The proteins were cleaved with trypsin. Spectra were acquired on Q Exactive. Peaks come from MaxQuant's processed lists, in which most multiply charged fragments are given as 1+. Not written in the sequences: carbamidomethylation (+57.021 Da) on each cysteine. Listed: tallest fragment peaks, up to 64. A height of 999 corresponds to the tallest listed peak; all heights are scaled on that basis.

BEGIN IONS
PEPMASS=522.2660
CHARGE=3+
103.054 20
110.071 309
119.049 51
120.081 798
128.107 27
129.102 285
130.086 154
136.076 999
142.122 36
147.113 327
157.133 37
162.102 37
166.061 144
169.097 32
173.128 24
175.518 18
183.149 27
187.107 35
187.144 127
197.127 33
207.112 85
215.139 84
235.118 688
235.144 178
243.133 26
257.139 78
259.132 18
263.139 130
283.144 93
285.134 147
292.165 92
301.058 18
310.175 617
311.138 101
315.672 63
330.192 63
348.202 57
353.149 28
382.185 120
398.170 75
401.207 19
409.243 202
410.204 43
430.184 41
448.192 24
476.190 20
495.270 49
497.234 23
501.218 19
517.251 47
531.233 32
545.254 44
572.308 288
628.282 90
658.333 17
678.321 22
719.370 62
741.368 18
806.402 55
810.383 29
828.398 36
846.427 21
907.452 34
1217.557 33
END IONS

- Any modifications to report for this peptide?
  No, none.

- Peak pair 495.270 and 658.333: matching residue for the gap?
  Between the peaks lies a gap of 163.063, matching tyrosine (Y), for which the residue mass is 163.063.

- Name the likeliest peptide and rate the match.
  IPHFYTSFYVYK, 0.99

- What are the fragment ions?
  imm Y = 136.076, imm F = 120.081, int(PH) = 235.118, y2 = 310.175, y1 = 147.113, imm H = 110.071, y4 = 572.308, y1-H2O = 129.102, y3 = 409.243, int(YV-CO) = 235.144, y1-NH3 = 130.086, int(HF) = 285.134, int(YV) = 263.139, int(PHF) = 382.185, int(FY) = 311.138, int(FY-CO) = 283.144, y2-H2O = 292.165, int(HF-CO) = 257.139, int(SFY) = 398.170, b3-H2O = 330.192, y5 = 719.370, b3 = 348.202, y6 = 806.402, b4 = 495.270, int(FYV) = 410.204, b7-H2O = 828.398, y7 = 907.452, a2 = 183.149, int(SFYV) = 497.234, b6-H2O = 741.368, b5 = 658.333

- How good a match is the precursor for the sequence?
  Theoretical m/z 522.2660; mass error 0.0 ppm.